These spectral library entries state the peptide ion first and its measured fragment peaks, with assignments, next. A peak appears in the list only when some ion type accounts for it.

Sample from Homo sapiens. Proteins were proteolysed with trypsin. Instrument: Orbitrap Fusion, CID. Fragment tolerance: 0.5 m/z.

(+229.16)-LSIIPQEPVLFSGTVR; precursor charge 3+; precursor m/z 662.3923
375.3 <4> [y3]
432.3 <19> [y4]
433.2 <4> [y4 M+1]
488.5 <63> [y9 2+]
506.0 <16> [b7 2+]
519.3 <19> [y5]
520.4 <4> [y5 M+1]
543.4 <14> [b3]
552.9 <13> [y10 2+]
554.6 <10> [b8 2+]
604.0 <28> [b9 2+]
648.4 <7> [y6-H2O]
656.5 <100> [b4]
657.5 <13> [b4 M+1]
733.8 <16> [b11 2+]
777.7 <21> [b12 2+]
779.5 <13> [y7]
780.4 <7> [y7 M+1]
856.6 <4> [b14 2+]
878.5 <4> [y8]
881.6 <9> [b6]
882.6 <3> [b6 M+1]
975.6 <49> [y9]
976.6 <25> [y9 M+1]
1010.6 <37> [b7]
1011.6 <17> [b7 M+1]
1104.6 <5> [y10]
1105.6 <4> [y10 M+1]
Chance of being right: 0.99

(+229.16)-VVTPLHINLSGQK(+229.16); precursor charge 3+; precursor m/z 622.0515
329.3 <4> [b1]
376.2 <20> [y1]
495.3 <46> [b7 2+ or y7 2+]
504.4 <12> [y2]
529.3 <7> [b3]
552.6 <100> [b8 2+]
561.4 <47> [y3]
562.3 <11> [y3 M+1]
563.4 <14> [y8 2+]
609.0 <81> [b9 2+]
616.4 <35> [precursor-H2O 3+]
643.6 <34> [b10-H2O 2+]
648.4 <71> [y4]
649.4 <18> [y4 M+1]
652.6 <25> [b10 2+]
681.1 <4> [b11 2+]
711.6 <4> [a5]
739.5 <46> [b5]
740.5 <16> [b5 M+1]
744.9 <16> [b12 2+]
761.5 <23> [y5]
762.6 <8> [y5 M+1]
875.6 <49> [y6]
988.6 <13> [y7]
Chance of being right: 0.99

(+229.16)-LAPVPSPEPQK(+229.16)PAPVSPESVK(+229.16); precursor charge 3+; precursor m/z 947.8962
343.3 <21> [b1]
376.2 <14> [y1]
386.3 <8> [a2]
414.3 <36> [b2]
511.3 <11> [b3]
562.2 <10> [y3]
582.4 <8> [a4]
610.4 <51> [b4]
611.4 <8> [b4 M+1]
745.1 <12> [y17 3+]
798.9 <6> [y11 2+]
802.1 <52> [b11 2+]
850.6 <6> [b12 2+]
875.5 <26> [y6]
876.5 <18> [y6 M+1]
886.3 <30> [b13 2+]
911.7 <96> [y13 2+]
1020.6 <38> [b8]
1021.6 <21> [b8 M+1]
1024.5 <10> [y15 2+]
1027.7 <12> [b16 2+]
1067.3 <7> [b17-H2O 2+]
1071.6 <37> [y8]
1116.9 <97> [y17 2+]
1214.9 <100> [y19 2+]
1239.7 <32> [y10]
1250.4 <23> [y20 2+]
Chance of being right: 0.99

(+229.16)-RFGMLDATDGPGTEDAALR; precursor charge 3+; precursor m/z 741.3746
430.3 <8> [y4]
475.5 <70> [b6 2+]
545.4 <8> [y5]
619.0 <100> [b9 2+]
647.6 <21> [b10 2+]
735.7 <10> [precursor-H2O 3+]
839.5 <8> [b14 2+]
929.5 <9> [y9]
986.5 <31> [y10]
987.5 <18> [y10 M+1]
1236.6 <5> [b9]
Chance of being right: 0.99

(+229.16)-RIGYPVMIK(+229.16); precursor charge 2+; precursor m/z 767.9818
376.3 <48> [y1]
386.2 <12> [b1]
489.3 <15> [y2]
524.0 <9> [b7 2+]
620.6 <11> [y3]
719.4 <19> [b4 or y4]
759.4 <100> [precursor-H2O 2+]
816.6 <26> [y5 or b5]
1036.6 <9> [y7]
1046.6 <18> [b7]
1047.7 <10> [b7 M+1]
1132.8 <10> [y8-NH3]
1149.8 <27> [y8]
1150.8 <14> [y8 M+1]
1159.8 <21> [b8]
1160.7 <16> [b8 M+1]
Chance of being right: 0.99

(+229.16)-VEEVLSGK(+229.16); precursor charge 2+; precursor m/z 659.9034
301.2 <23> [a1]
329.3 <52> [b1]
376.3 <17> [y1]
430.4 <9> [a2]
433.3 <61> [y2]
434.4 <9> [y2 M+1]
458.3 <65> [b2]
520.3 <100> [y3]
521.2 <17> [y3 M+1]
559.4 <28> [a3]
587.3 <92> [b3]
588.3 <13> [b3 M+1]
633.4 <100> [y4]
634.4 <31> [y4 M+1]
650.9 <90> [precursor-H2O 2+]
686.4 <75> [b4]
687.4 <20> [b4 M+1]
732.5 <52> [y5]
733.5 <26> [y5 M+1]
799.5 <55> [b5]
800.4 <27> [b5 M+1]
843.6 <11> [y6-H2O]
861.5 <64> [y6]
862.5 <17> [y6 M+1]
886.5 <30> [b6]
990.6 <82> [y7]
991.5 <25> [y7 M+1]
Chance of being right: 0.99